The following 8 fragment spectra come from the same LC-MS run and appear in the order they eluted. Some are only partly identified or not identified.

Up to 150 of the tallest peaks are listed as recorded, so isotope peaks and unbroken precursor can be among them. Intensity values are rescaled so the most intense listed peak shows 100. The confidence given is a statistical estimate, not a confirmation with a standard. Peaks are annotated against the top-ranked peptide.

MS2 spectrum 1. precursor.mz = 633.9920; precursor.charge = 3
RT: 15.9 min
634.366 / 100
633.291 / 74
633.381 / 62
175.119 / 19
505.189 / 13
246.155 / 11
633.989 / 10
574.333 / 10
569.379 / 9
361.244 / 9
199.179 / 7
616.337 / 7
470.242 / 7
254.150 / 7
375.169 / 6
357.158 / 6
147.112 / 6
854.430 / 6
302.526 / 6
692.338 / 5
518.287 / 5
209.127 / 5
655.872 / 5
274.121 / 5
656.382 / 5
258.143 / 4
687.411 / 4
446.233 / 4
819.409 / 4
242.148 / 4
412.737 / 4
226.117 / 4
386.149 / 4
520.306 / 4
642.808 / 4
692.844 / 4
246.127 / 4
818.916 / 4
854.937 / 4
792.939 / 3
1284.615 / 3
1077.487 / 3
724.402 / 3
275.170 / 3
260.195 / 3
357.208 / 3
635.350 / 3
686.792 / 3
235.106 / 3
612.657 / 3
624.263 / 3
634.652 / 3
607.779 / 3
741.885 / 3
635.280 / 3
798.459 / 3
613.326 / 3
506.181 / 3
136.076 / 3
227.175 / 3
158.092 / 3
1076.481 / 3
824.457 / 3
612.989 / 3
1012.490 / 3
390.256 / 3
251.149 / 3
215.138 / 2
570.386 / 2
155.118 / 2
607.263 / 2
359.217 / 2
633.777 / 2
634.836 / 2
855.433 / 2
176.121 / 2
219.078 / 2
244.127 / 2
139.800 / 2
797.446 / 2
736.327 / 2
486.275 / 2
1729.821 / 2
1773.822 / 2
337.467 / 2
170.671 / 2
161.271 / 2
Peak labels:
175.119,y1
246.155,y2
446.233,y4
574.333,y5
687.411,y6
824.457,y7
412.737,y7++
470.242,y8++
1284.615,y11
642.808,y11++
692.338,y12++
741.885,y13++
616.337,b6
1076.481,b10
158.092,y1-NH3
254.150,b3-NH3
1012.490,b10-CH4SO
818.916,b15-H2O++
819.409,b15-NH3++
854.430,b16-H2O++
612.657,parent-CH4SO+++
633.989,parent+++
176.121,y1 isotope
612.989,parent-CH4SO+++ isotope
613.326,parent-CH4SO+++ 2nd isotope
692.844,y12++ isotope
854.937,b16-H2O++ isotope
855.433,b16-H2O++ 2nd isotope
1077.487,b10 isotope
What it could be:
1) KAAM[Oxidation]VVSEEDHLKAEAR (confidence 0.99)

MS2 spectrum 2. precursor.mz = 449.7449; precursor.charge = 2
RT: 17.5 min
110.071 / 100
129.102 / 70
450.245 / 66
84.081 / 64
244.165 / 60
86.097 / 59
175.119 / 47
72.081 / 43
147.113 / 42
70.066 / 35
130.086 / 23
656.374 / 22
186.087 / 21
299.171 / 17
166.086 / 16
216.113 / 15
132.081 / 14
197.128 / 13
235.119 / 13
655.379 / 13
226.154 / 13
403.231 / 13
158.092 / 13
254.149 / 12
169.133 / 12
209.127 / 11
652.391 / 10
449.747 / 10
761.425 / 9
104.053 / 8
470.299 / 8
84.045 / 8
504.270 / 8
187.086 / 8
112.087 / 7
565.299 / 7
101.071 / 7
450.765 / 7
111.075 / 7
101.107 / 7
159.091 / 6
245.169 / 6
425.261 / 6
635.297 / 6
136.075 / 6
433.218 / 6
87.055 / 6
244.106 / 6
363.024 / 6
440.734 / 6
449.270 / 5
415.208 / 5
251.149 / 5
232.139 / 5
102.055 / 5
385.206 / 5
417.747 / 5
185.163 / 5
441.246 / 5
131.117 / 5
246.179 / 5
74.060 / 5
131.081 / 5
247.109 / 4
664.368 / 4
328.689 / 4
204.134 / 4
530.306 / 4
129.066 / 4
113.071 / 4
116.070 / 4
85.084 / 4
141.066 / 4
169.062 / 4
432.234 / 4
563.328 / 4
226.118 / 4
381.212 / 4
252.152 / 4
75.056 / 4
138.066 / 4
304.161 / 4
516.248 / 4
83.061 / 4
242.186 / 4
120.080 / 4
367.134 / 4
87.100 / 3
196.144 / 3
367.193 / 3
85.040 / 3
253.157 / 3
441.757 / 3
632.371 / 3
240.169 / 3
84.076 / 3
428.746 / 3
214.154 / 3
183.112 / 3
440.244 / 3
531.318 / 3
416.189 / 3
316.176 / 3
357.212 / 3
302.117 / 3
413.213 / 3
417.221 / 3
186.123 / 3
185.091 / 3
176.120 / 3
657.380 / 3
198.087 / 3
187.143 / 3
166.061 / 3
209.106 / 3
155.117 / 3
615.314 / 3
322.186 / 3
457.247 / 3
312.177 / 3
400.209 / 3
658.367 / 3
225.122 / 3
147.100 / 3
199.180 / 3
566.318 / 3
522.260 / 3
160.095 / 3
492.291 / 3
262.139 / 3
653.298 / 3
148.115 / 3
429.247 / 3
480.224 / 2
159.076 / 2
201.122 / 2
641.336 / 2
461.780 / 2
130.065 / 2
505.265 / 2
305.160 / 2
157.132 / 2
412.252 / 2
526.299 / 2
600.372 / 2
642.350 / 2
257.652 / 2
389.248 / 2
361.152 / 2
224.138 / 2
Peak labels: no assignments
What it could be: not identified

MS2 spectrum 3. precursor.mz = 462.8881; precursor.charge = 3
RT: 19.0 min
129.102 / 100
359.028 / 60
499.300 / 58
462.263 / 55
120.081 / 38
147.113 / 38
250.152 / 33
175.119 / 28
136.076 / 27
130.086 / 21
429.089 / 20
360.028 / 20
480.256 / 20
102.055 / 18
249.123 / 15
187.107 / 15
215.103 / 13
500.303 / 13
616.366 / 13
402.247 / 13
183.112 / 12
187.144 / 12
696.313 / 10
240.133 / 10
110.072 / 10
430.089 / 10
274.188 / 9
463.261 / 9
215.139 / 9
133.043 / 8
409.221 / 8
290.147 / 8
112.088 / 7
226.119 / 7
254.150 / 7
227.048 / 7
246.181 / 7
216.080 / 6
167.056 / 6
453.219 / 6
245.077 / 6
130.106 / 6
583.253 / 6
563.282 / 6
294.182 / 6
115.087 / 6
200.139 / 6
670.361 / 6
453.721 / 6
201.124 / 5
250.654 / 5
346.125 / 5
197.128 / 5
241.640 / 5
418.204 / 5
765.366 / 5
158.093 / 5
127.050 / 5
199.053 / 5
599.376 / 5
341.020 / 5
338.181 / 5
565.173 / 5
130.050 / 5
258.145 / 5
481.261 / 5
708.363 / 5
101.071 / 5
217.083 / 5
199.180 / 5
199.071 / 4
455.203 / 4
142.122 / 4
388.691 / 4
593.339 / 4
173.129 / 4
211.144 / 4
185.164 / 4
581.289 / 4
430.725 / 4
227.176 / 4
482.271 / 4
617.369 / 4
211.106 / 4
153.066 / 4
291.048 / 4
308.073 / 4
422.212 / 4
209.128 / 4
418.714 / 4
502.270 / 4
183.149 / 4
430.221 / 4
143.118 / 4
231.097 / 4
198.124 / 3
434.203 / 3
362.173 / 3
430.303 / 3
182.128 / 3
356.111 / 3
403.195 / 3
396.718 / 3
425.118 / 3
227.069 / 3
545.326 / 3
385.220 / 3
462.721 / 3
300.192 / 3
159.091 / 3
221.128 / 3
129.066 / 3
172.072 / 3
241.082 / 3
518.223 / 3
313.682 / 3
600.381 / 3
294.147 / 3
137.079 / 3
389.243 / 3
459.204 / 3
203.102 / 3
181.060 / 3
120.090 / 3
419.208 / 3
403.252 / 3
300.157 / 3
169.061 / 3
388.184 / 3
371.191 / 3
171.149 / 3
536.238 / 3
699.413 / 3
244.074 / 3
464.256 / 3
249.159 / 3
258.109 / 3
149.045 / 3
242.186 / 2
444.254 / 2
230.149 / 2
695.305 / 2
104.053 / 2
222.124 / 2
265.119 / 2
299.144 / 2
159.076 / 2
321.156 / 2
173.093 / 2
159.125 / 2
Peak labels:
175.119,y1
274.188,y2
402.247,y3
499.300,y4
250.152,y4++
670.361,y6
215.139,b2
459.204,b4
158.093,y1-NH3
385.220,y3-NH3
482.271,y4-NH3
241.640,y4-NH3++
197.128,b2-H2O
187.144,a2
101.071,Q immonium
102.055,E immonium
112.088,R-NH3 immonium
250.654,y4++ isotope
403.252,y3 isotope
500.303,y4 isotope
What it could be:
1) LTEDEEGNPQVR (confidence 0.99)

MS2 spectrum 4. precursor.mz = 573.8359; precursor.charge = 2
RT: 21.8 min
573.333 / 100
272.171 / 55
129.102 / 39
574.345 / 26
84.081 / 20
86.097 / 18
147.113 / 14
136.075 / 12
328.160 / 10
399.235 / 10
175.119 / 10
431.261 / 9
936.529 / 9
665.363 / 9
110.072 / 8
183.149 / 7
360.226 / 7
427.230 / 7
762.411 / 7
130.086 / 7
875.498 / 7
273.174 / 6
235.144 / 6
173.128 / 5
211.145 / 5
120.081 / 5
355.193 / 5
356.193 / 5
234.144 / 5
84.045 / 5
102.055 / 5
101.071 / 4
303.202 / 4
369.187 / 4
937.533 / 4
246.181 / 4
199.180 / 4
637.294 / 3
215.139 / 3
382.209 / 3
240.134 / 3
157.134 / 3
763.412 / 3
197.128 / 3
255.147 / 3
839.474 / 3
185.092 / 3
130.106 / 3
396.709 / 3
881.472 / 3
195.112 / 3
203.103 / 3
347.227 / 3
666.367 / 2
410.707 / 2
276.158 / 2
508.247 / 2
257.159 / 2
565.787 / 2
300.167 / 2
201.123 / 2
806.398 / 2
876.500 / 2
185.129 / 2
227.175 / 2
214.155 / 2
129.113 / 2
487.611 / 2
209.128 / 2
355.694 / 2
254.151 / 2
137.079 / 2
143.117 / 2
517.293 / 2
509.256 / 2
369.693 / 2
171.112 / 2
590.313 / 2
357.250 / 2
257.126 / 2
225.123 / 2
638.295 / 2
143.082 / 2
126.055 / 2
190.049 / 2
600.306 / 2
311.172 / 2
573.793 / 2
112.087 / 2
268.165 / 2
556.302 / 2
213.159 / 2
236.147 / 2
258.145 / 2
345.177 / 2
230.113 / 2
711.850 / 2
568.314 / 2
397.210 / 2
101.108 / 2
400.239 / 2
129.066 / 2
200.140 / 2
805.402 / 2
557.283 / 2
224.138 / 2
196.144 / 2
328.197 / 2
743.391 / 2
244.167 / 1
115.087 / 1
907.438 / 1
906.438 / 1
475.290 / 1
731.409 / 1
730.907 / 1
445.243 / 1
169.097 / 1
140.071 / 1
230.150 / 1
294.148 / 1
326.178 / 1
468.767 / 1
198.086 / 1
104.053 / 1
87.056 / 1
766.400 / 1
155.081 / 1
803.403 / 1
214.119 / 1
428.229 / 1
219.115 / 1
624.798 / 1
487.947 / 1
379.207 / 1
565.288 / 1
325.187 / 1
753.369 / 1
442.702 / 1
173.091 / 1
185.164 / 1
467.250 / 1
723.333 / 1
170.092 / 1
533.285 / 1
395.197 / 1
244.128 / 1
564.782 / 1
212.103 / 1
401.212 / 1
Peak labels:
175.119,y1
272.171,y2
839.474,y7
936.529,y8
468.767,y8++
517.293,y9++
211.145,b2
875.498,b8
255.147,y2-NH3
369.187,y3-H2O
183.149,a2
665.363,internal PPKLND
84.081,K-NH3 immonium
86.097,L/I immonium
87.056,N immonium
101.108,K immonium
112.087,R-NH3 immonium
129.113,R immonium
273.174,y2 isotope
666.367,internal PPKLND isotope
876.500,b8 isotope
937.533,y8 isotope
What it could be:
1) LPPPKLNDPR (confidence 0.95)

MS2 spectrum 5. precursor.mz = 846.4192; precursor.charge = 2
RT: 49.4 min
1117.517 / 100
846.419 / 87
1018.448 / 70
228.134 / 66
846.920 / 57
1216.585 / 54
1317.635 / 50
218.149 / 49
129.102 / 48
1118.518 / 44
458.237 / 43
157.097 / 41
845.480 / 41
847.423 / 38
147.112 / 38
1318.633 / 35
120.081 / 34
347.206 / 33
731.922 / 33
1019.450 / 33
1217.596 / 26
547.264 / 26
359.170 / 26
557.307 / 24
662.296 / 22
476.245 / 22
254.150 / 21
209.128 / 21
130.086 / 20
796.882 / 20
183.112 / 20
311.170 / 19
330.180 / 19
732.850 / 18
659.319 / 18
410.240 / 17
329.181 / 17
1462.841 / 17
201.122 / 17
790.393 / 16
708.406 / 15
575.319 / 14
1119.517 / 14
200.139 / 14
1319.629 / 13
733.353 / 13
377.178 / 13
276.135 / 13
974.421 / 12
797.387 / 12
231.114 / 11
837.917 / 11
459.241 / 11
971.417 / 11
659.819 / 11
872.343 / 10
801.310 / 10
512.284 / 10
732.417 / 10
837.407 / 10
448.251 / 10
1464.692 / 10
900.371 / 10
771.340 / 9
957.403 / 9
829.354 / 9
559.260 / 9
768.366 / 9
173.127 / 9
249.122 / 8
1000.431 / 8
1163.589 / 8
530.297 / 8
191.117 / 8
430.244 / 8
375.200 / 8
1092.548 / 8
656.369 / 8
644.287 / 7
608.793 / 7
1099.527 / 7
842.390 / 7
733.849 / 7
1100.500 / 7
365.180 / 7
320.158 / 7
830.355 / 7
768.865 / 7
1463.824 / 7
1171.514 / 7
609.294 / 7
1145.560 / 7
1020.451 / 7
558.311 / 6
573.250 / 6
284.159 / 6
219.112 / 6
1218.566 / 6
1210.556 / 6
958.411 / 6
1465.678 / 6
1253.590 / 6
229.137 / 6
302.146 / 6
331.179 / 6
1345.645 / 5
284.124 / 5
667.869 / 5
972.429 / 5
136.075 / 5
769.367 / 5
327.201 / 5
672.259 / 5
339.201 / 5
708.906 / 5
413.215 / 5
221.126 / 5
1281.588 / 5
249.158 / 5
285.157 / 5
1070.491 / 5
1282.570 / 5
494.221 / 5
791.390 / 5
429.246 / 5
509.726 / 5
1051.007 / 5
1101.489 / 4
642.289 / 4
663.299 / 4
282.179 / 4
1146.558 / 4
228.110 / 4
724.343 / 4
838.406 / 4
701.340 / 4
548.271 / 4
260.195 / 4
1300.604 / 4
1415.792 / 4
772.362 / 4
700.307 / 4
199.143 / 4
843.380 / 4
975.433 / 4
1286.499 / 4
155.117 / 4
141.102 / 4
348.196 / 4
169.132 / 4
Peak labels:
147.112,y1
218.149,y2
547.264,y5
662.296,y6
790.393,y7
1018.448,y8
509.726,y8++
1117.517,y9
559.260,y9++
608.793,y10++
1317.635,y11
659.319,y11++
1464.692,y12
732.850,y12++
768.366,y13++
796.882,y14++
157.097,b2
228.134,b3
375.200,b4
476.245,b5
575.319,b6
1145.560,b10
1216.585,b11
1345.645,b12
130.086,y1-NH3
201.122,y2-NH3
329.181,y3-H2O
644.287,y6-H2O
1000.431,y8-H2O
1100.500,y9-NH3
1300.604,y11-NH3
724.343,y12-NH3++
458.237,b5-H2O
557.307,b6-H2O
656.369,b7-H2O
129.102,a2
200.139,a3
347.206,a4
448.251,a5
837.407,parent-H2O++
846.419,parent++
191.117,internal AF-CO
199.143,internal VV
219.112,internal AF
221.126,internal FT-CO
231.114,internal FT-H2O
249.122,internal FT
276.135,internal GAF
302.146,internal AFT-H2O
320.158,internal AFT
377.178,internal GAFT
120.081,F immonium
229.137,b3 isotope
459.241,b5-H2O isotope
548.271,y5 isotope
558.311,b6-H2O isotope
609.294,y10++ isotope
659.819,y11++ isotope
663.299,y6 isotope
733.353,y12++ isotope
733.849,y12++ 2nd isotope
768.865,y13++ isotope
769.367,y13++ 2nd isotope
791.390,y7 isotope
797.387,y14++ isotope
846.920,parent++ isotope
847.423,parent++ 2nd isotope
1019.450,y8 isotope
1020.451,y8 2nd isotope
1118.518,y9 isotope
1119.517,y9 2nd isotope
1146.558,b10 isotope
1217.596,b11 isotope
1318.633,y11 isotope
1319.629,y11 2nd isotope
What it could be:
1) VGAFTVVC[Nethylmaleimide]KDAEEAK (confidence 0.99)

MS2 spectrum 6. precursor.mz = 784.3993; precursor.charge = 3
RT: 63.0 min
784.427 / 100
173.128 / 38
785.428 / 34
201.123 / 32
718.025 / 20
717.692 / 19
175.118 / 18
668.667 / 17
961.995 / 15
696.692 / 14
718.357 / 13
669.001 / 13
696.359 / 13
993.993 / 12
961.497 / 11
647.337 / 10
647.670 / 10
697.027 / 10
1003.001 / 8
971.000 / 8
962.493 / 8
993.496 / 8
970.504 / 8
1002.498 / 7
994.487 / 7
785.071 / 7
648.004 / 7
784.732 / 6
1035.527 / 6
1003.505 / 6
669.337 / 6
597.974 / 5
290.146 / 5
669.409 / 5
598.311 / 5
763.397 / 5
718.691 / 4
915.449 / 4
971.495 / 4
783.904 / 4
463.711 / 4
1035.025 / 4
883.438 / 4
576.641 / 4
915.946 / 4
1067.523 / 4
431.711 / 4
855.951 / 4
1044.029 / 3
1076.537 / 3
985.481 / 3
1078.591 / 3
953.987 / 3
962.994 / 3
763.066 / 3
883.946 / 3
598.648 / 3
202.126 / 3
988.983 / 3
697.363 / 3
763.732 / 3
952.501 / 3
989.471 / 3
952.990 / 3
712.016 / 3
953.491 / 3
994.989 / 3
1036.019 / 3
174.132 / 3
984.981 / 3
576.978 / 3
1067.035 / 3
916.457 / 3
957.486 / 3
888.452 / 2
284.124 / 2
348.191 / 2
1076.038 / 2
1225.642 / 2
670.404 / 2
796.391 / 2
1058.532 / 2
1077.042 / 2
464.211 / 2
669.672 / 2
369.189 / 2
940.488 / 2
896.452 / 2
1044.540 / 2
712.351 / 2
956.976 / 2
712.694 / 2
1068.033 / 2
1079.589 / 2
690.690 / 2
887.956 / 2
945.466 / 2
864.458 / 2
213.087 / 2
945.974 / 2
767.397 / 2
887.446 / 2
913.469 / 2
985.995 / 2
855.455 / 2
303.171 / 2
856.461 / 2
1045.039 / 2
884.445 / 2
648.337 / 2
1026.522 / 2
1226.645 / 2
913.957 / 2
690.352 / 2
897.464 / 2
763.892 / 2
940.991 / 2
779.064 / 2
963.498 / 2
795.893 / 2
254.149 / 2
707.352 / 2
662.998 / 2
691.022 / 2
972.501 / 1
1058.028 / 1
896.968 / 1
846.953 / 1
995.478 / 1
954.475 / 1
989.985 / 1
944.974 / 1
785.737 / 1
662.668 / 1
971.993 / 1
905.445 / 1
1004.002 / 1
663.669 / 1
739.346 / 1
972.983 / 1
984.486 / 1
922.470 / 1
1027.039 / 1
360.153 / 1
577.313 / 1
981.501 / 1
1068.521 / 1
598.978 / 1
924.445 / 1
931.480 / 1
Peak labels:
175.118,y1
290.146,y2
463.711,y7++
896.452,y15++
1002.498,y17++
668.667,y17+++
1076.038,y18++
717.692,y18+++
201.123,b2
348.191,b3
431.711,y7-CH4SO++
739.346,y12-NH3++
795.893,y13-NH3++
864.458,y15-CH4SO++
944.974,y16-H2O++
945.466,y16-NH3++
970.504,y17-CH4SO++
993.496,y17-H2O++
993.993,y17-NH3++
1044.029,y18-CH4SO++
1067.035,y18-H2O++
1067.523,y18-NH3++
173.128,a2
763.066,parent-CH4SO+++
284.124,internal PDA
360.153,internal FPD
174.132,a2 isotope
202.126,b2 isotope
464.211,y7++ isotope
669.001,y17+++ isotope
669.337,y17+++ 2nd isotope
669.672,y17+++ 3rd isotope
718.025,y18+++ isotope
718.357,y18+++ 2nd isotope
718.691,y18+++ 3rd isotope
763.397,parent-CH4SO+++ isotope
763.732,parent-CH4SO+++ 2nd isotope
796.391,y13-NH3++ isotope
945.974,y16-NH3++ isotope
971.000,y17-CH4SO++ isotope
971.495,y17-CH4SO++ 2nd isotope
971.993,y17-CH4SO++ 3rd isotope
994.487,y17-NH3++ isotope
994.989,y17-NH3++ 2nd isotope
1003.001,y17++ isotope
1003.505,y17++ 2nd isotope
1004.002,y17++ 3rd isotope
1044.540,y18-CH4SO++ isotope
1045.039,y18-CH4SO++ 2nd isotope
1068.033,y18-NH3++ isotope
1076.537,y18++ isotope
1077.042,y18++ 2nd isotope
What it could be:
1) TVFPDAIIIRPSDM[Oxidation]FGREDR (confidence 0.90)

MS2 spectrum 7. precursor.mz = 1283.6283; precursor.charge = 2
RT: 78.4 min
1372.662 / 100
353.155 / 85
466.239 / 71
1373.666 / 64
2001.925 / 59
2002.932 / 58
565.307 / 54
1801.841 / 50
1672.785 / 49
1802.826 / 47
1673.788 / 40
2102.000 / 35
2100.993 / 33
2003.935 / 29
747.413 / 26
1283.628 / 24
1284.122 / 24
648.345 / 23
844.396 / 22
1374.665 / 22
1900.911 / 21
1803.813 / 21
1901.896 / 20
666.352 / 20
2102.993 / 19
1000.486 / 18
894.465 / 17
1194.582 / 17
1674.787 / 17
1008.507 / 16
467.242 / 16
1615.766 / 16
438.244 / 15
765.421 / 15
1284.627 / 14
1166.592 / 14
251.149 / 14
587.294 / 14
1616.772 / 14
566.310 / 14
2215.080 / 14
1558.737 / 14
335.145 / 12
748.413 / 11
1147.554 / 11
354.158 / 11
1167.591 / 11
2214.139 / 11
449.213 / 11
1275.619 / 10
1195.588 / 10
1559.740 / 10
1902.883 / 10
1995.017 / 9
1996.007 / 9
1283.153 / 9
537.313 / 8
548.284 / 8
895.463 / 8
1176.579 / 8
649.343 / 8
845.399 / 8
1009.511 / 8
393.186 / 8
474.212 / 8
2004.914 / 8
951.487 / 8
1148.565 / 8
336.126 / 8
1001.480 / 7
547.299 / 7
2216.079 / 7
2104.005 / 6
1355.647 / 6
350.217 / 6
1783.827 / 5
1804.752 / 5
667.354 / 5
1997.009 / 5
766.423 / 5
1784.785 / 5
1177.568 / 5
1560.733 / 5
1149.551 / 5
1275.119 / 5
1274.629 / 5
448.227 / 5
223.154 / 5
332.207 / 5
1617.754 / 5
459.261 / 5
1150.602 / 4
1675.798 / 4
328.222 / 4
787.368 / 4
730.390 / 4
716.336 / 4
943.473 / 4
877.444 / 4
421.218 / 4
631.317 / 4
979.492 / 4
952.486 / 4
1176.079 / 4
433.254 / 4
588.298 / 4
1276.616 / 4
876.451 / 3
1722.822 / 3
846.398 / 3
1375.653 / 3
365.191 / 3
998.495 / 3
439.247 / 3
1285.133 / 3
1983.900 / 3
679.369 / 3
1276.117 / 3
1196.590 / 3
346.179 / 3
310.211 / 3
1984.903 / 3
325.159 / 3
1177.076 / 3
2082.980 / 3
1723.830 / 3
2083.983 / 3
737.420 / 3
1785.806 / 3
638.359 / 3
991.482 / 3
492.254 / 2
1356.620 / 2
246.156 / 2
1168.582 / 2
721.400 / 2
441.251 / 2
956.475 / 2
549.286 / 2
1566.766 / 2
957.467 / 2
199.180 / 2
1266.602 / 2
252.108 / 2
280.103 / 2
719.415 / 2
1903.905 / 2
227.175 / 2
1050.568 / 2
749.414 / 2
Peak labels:
246.156,y2
474.212,y3
587.294,y4
716.336,y5
787.368,y6
844.396,y7
943.473,y8
1000.486,y9
1147.554,y10
1275.619,y11
1372.662,y12
1558.737,y13
1615.766,y14
1672.785,y15
1801.841,y16
1900.911,y17
2001.925,y18
2100.993,y19
1176.079,y21++
353.155,b3
466.239,b4
565.307,b5
666.352,b6
765.421,b7
894.465,b8
951.487,b9
1008.507,b10
1194.582,b11
1566.766,b14
1355.647,y12-NH3
1783.827,y16-H2O
1784.785,y16-NH3
2082.980,y19-H2O
335.145,b3-H2O
336.126,b3-NH3
448.227,b4-H2O
449.213,b4-NH3
547.299,b5-H2O
548.284,b5-NH3
648.345,b6-H2O
747.413,b7-H2O
876.451,b8-H2O
877.444,b8-NH3
991.482,b10-NH3
1176.579,b11-H2O
1177.568,b11-NH3
325.159,a3
438.244,a4
537.313,a5
638.359,a6
1166.592,a11
1274.629,parent-H2O++
1283.628,parent++
223.154,internal HL-CO
251.149,internal HL
252.108,internal NH
350.217,internal HLV
365.191,internal NHL
354.158,b3 isotope
439.247,a4 isotope
467.242,b4 isotope
549.286,b5-NH3 isotope
566.310,b5 isotope
588.298,y4 isotope
649.343,b6-H2O isotope
667.354,b6 isotope
748.413,b7-H2O isotope
749.414,b7-H2O 2nd isotope
766.423,b7 isotope
845.399,y7 isotope
846.398,y7 2nd isotope
895.463,b8 isotope
952.486,b9 isotope
1009.511,b10 isotope
1148.565,y10 isotope
1167.591,a11 isotope
1195.588,b11 isotope
1196.590,b11 2nd isotope
1275.119,parent-H2O++ isotope
1276.616,y11 isotope
1284.122,parent++ isotope
1284.627,parent++ 2nd isotope
1285.133,parent++ 3rd isotope
1373.666,y12 isotope
1374.665,y12 2nd isotope
1559.740,y13 isotope
1560.733,y13 2nd isotope
1616.772,y14 isotope
1673.788,y15 isotope
1674.787,y15 2nd isotope
1675.798,y15 3rd isotope
2002.932,y18 isotope
2003.935,y18 2nd isotope
2083.983,y19-H2O isotope
2102.000,y19 isotope
2102.993,y19 2nd isotope
2104.005,y19 3rd isotope
What it could be:
1) TNHLVTVEGGWPQFGVGAEIC[Nethylmaleimide]AR (confidence 0.99)

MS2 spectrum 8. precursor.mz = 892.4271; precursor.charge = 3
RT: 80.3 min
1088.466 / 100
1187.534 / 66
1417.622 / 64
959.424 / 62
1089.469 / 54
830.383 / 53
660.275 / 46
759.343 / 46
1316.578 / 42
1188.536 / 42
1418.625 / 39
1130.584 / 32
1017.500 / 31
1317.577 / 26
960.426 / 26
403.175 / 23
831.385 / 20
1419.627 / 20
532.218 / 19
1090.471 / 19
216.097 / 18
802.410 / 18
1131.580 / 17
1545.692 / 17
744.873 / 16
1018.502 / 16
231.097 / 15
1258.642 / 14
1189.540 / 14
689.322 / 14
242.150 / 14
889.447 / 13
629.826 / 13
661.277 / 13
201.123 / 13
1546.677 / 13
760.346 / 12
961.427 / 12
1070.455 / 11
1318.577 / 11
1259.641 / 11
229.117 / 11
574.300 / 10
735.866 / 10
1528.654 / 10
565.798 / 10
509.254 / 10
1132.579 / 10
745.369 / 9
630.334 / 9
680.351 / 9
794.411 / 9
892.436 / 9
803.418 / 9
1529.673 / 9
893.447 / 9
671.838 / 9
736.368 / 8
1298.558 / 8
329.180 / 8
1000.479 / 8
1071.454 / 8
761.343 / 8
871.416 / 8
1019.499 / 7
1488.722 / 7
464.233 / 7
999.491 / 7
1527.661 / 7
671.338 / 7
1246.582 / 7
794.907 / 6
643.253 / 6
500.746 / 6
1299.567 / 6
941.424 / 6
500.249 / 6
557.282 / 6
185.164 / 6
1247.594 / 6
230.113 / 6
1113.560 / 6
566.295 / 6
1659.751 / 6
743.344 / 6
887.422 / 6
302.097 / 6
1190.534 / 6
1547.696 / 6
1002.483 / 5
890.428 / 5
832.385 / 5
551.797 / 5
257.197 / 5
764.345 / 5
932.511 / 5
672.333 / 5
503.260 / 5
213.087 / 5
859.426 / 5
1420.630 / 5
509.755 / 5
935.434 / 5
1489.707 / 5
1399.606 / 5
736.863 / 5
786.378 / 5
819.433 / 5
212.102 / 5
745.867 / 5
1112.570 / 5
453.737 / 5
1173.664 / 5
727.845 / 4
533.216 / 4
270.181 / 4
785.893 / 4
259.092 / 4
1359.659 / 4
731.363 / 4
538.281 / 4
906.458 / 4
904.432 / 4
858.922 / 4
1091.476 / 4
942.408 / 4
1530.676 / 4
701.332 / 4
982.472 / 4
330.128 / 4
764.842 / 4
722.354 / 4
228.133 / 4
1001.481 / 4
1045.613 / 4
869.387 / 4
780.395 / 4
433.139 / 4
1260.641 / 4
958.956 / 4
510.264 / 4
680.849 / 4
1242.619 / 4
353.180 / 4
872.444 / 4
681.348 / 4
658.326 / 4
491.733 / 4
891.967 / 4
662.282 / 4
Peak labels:
403.175,y2
532.218,y3
660.275,y4
759.343,y5
830.383,y6
959.424,y7
1088.466,y8
1187.534,y9
1316.578,y10
1417.622,y11
1545.692,y12
257.197,b2
503.260,b4
574.300,b5
689.322,b6
802.410,b7
889.447,b8
1017.500,b9
509.254,b9++
1130.584,b10
565.798,b10++
1258.642,b11
629.826,b11++
680.351,b12++
1488.722,b13
744.873,b13++
794.411,b14++
858.922,b15++
958.956,b17++
643.253,y4-NH3
1070.455,y8-H2O
1298.558,y10-H2O
1399.606,y11-H2O
1527.661,y12-H2O
1528.654,y12-NH3
764.345,y12-H2O++
999.491,b9-H2O
1000.479,b9-NH3
500.249,b9-H2O++
1112.570,b10-H2O
1113.560,b10-NH3
671.338,b12-H2O++
671.838,b12-NH3++
735.866,b13-H2O++
785.893,b14-NH3++
201.123,internal LS
212.102,internal QT-H2O
213.087,internal TE-H2O
216.097,internal SQ
228.133,internal VQ
229.117,internal DL
230.113,internal QT
231.097,internal TE
242.150,internal QL
259.092,internal EE
302.097,internal DAD
329.180,internal LSQ
330.128,internal EEA
433.139,internal MDAD
500.746,b9-H2O++ isotope
509.755,b9++ isotope
533.216,y3 isotope
566.295,b10++ isotope
661.277,y4 isotope
662.282,y4 2nd isotope
680.849,b12++ isotope
681.348,b12++ 2nd isotope
736.368,b13-H2O++ isotope
736.863,b13-H2O++ 2nd isotope
745.369,b13++ isotope
745.867,b13++ 2nd isotope
760.346,y5 isotope
761.343,y5 2nd isotope
764.842,y12-H2O++ isotope
794.907,b14++ isotope
803.418,b7 isotope
831.385,y6 isotope
832.385,y6 2nd isotope
859.426,b15++ isotope
960.426,y7 isotope
961.427,y7 2nd isotope
1001.481,b9-NH3 isotope
1018.502,b9 isotope
1019.499,b9 2nd isotope
1071.454,y8-H2O isotope
1089.469,y8 isotope
1090.471,y8 2nd isotope
1091.476,y8 3rd isotope
1131.580,b10 isotope
1132.579,b10 2nd isotope
1188.536,y9 isotope
1189.540,y9 2nd isotope
1190.534,y9 3rd isotope
1259.641,b11 isotope
1260.641,b11 2nd isotope
1299.567,y10-H2O isotope
1317.577,y10 isotope
1318.577,y10 2nd isotope
1418.625,y11 isotope
1419.627,y11 2nd isotope
1420.630,y11 3rd isotope
What it could be:
1) KKMDADLSQLQTEVEEAVQEC[Nethylmaleimide]R (confidence 0.99)

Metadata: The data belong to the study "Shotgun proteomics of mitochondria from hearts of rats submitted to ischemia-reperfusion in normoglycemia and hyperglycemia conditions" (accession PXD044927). The sample was prepared from Rattus norvegicus. Recorded for this sample: material: cardiac mitochondria; treatment: ex vivo ischemia-reperfusion; medium: hyperglycemic Krebs-Henseleit buffer. The enzyme used for digestion was trypsin. Note that the instrument was Q Exactive HF.